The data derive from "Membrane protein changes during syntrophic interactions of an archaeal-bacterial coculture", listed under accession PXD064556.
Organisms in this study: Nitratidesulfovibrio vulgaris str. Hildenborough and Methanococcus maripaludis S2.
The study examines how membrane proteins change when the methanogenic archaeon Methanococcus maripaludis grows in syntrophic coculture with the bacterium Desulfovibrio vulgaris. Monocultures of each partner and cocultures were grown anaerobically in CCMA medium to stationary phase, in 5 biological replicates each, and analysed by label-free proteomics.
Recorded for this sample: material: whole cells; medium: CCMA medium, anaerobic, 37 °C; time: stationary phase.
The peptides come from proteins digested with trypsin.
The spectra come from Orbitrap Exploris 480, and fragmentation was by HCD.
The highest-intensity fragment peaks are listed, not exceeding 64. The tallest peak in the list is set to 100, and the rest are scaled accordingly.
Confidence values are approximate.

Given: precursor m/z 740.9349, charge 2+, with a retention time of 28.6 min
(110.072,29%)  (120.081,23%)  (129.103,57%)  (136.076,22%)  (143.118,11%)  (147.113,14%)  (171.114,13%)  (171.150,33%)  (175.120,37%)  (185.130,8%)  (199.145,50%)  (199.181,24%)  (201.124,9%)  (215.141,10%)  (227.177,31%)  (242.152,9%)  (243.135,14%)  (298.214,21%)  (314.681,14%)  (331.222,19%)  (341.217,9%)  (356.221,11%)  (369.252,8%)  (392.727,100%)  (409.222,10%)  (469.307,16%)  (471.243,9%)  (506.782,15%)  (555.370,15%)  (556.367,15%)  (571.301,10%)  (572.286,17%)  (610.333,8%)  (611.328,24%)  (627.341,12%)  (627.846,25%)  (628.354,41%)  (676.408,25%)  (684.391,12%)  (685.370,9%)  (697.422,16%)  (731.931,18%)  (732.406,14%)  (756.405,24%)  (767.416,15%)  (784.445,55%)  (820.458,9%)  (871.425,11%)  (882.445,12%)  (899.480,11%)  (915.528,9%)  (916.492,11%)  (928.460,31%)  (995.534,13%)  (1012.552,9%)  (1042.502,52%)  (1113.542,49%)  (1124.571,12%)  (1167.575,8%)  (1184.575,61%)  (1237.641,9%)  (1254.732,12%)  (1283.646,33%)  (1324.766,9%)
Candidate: LLLELDGVPAERR (0.99)
PTMs: none; Molecular formula: C65H113N19O20; Mass error: +9.7 ppm; Share of listed intensity explained: 41%; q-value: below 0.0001; Protein: dITP/XTP pyrophosphatase (DVU_3154, Q726F4); Protein positions: 111-123; Order taken from the database: G7-V8, P9-E11
Peak labels:
(110.072,29%)[unknown]  (120.081,23%)[unknown]  (129.103,57%)[unknown]  (136.076,22%)[unknown]  (143.118,11%)[unknown]  (147.113,14%)[unknown]  (171.114,13%)[unknown]  (171.150,33%)[unknown]  (175.120,37%)[y1]  (185.130,8%)[unknown]  (199.145,50%)[unknown]  (199.181,24%)[a2]  (201.124,9%)[unknown]  (215.141,10%)[int LE-CO]  (227.177,31%)[b2]  (242.152,9%)[unknown]  (243.135,14%)[int LE]  (298.214,21%)[unknown]  (314.681,14%)[unknown]  (331.222,19%)[y2]  (341.217,9%)[unknown]  (356.221,11%)[int LLE]  (369.252,8%)[unknown]  (392.727,100%)[y7++]  (409.222,10%)[unknown]  (469.307,16%)[b4]  (471.243,9%)[unknown]  (506.782,15%)[y9++]  (555.370,15%)[unknown]  (556.367,15%)[unknown]  (571.301,10%)[y10++]  (572.286,17%)[unknown]  (610.333,8%)[unknown]  (611.328,24%)[y5-NH3]  (627.341,12%)[unknown]  (627.846,25%)[y11++]  (628.354,41%)[y5]  (676.408,25%)[unknown]  (684.391,12%)[y12++]  (685.370,9%)[unknown]  (697.422,16%)[b6]  (731.931,18%)[precursor-H2O++]  (732.406,14%)[unknown]  (756.405,24%)[unknown]  (767.416,15%)[y7-NH3]  (784.445,55%)[y7]  (820.458,9%)[unknown]  (871.425,11%)[unknown]  (882.445,12%)[y8-NH3]  (899.480,11%)[y8]  (915.528,9%)[unknown]  (916.492,11%)[unknown]  (928.460,31%)[unknown]  (995.534,13%)[y9-NH3]  (1012.552,9%)[y9]  (1042.502,52%)[unknown]  (1113.542,49%)[unknown]  (1124.571,12%)[y10-NH3]  (1167.575,8%)[unknown]  (1184.575,61%)[unknown]  (1237.641,9%)[unknown]  (1254.732,12%)[unknown]  (1283.646,33%)[unknown]  (1324.766,9%)[unknown]